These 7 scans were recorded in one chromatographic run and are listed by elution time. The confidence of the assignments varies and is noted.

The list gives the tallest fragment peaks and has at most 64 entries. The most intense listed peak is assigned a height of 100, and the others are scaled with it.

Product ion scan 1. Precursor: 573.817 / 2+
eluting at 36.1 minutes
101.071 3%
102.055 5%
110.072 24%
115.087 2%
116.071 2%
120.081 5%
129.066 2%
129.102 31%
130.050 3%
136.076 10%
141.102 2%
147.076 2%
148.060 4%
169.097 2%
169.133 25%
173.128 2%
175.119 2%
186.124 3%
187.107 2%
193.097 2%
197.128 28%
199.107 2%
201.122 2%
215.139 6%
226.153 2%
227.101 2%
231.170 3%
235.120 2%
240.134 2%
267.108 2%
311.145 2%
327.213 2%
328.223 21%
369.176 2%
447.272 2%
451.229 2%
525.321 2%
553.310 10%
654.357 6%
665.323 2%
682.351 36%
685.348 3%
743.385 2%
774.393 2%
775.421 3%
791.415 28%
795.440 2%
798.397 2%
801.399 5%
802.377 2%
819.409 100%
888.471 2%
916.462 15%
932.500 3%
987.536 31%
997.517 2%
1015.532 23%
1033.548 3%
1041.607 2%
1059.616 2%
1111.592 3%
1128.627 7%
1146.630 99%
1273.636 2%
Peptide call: TLIHHNEAVL, good / RVAPEEHPVL, speculative
The evidence is split between these peptides.
Annotation (top candidate): 102.055 immonium E, 110.072 immonium H, 197.128 b2-H2O, 215.139 b2, 231.170 y2, 328.223 b3, 447.272 b4-H2O, 665.323 y6-NH3, 682.351 y6, 801.399 y7-H2O, 802.377 y7-NH3, 819.409 y7, 888.471 a8, 916.462 b8, 932.500 y8, 987.536 a9, 997.517 b9-H2O, 1015.532 b9, 1146.630 precursor

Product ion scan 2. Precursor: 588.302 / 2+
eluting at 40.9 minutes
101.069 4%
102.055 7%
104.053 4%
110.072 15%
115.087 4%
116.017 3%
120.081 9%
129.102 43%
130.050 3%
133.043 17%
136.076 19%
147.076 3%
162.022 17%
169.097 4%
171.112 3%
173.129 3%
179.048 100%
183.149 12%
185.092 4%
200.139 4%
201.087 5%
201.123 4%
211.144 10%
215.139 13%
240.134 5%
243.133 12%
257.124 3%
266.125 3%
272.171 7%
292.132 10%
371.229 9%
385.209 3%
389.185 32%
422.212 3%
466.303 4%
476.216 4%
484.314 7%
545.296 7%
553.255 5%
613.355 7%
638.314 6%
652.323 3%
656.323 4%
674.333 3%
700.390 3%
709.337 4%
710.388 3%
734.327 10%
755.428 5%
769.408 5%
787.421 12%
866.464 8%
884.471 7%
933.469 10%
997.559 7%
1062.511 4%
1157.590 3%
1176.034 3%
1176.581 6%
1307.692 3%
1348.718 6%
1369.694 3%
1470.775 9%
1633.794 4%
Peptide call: IEKIESSPLC[Carbamidomethyl], firm
Annotation: 102.055 immonium E, 133.043 immonium C(cam), 179.048 y1, 183.149 internal PL-CO, 185.092 internal SP, 211.144 internal PL, 215.139 a2, 243.133 b2, 292.132 y2, 371.229 b3, 385.209 b7-H2O(2+), 389.185 y3, 466.303 b4-H2O, 476.216 y4, 484.314 b4, 613.355 b5, 700.390 b6, 769.408 b7-H2O, 787.421 b7, 866.464 b8-H2O, 884.471 b8, 933.469 y8, 997.559 b9, 1062.511 y9
Looks chimeric with: HQGVMVGMGQKDSYVGDEAQSK [z=4] - 266.125 b2, 422.212 b4, 553.255 b5, 652.323 b6, 734.327 y7

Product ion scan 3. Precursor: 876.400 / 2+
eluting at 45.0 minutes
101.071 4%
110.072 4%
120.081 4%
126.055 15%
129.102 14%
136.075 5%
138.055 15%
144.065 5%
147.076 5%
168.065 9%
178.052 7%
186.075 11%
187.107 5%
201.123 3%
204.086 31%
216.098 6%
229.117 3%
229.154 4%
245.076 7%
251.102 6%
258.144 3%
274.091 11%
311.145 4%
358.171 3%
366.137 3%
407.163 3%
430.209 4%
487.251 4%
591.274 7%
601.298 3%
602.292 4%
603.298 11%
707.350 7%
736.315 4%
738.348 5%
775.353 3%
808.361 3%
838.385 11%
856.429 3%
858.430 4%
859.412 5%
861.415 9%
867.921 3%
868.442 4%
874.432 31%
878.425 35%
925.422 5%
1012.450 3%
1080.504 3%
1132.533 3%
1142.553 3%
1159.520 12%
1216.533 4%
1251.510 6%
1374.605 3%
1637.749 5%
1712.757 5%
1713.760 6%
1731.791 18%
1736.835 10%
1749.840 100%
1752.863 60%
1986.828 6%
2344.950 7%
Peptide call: GPSPPFPM[Oxidation]SGTSGYSGPL, tentative
Annotation: 120.081 immonium F, 136.075 immonium Y, 229.154 y2, 838.385 y9, 925.422 y10, 1159.520 b12, 1216.533 b13

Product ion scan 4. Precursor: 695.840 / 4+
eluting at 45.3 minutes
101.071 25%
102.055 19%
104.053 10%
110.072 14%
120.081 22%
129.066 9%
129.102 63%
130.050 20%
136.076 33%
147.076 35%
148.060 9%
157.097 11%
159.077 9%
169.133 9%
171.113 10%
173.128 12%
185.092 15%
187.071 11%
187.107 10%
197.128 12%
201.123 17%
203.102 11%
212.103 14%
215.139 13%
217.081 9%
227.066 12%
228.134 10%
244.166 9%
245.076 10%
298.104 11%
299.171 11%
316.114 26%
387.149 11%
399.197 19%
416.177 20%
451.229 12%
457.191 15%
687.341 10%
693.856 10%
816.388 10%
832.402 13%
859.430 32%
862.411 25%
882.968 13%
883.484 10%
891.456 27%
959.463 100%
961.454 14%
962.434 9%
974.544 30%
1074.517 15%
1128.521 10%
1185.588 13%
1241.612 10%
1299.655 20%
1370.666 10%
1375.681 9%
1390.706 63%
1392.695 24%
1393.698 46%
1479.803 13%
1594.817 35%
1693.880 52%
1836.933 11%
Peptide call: unknown

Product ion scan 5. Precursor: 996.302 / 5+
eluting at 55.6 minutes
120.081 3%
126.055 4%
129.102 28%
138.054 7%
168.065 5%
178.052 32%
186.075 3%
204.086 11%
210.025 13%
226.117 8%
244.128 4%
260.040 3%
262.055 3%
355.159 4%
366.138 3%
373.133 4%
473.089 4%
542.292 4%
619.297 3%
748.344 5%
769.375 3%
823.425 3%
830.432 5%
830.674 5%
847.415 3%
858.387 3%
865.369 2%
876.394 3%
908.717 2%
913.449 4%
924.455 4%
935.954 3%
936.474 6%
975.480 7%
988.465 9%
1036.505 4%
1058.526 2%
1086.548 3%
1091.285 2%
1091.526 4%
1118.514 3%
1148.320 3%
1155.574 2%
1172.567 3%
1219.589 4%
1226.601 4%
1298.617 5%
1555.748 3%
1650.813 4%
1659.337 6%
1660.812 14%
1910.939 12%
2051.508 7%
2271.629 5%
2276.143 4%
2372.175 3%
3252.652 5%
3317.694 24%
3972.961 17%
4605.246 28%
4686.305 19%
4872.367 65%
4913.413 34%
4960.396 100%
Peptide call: no peptide assigned

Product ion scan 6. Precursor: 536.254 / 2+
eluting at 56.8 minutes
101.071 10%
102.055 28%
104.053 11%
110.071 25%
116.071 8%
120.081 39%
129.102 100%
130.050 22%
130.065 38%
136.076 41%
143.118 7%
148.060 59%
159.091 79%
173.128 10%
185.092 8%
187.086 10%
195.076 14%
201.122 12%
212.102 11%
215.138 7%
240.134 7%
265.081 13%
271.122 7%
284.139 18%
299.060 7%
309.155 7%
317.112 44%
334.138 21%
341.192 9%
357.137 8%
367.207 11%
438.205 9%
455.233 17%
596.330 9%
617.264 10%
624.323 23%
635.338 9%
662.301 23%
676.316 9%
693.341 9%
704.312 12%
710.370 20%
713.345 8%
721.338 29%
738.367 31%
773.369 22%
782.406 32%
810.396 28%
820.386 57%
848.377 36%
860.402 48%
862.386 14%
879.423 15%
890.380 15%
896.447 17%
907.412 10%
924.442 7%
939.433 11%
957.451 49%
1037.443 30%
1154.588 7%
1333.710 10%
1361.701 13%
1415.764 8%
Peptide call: NPSRPWWE, firm
Annotation: 102.055 immonium E, 130.050 y1-H2O, 148.060 y1, 159.091 immonium W, 195.076 b2-NH3, 212.102 b2, 334.138 y2, 341.192 internal PSR, 438.205 b4-NH3, 455.233 b4, 617.264 y4, 624.323 internal PSRPW, 710.370 a6, 721.338 b6-NH3, 738.367 b6, 773.369 y5, 810.396 internal PSRPWW, 860.402 y6, 896.447 a7, 907.412 b7-NH3, 924.442 b7, 939.433 y7-H2O, 957.451 y7

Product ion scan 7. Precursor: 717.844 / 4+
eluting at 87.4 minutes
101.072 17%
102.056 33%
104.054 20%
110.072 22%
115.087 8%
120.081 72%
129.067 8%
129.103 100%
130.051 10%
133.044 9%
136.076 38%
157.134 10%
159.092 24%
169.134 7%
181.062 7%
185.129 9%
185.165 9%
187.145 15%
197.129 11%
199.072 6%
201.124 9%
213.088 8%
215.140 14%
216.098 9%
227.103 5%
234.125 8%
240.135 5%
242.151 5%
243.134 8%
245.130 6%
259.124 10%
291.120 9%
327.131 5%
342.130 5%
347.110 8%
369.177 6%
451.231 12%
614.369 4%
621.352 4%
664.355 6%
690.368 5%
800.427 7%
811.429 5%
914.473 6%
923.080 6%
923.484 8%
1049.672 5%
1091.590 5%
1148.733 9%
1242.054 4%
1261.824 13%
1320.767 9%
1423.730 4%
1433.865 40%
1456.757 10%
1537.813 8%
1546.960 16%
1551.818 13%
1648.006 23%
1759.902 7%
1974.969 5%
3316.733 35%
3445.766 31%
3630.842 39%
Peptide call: no reliable match

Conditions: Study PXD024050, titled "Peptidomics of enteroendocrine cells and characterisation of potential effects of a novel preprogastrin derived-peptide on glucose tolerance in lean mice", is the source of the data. Sampled organism(s): Mus musculus. Was there a digestion step? No, the peptides were measured without protease treatment. The peptides were measured on Q Exactive.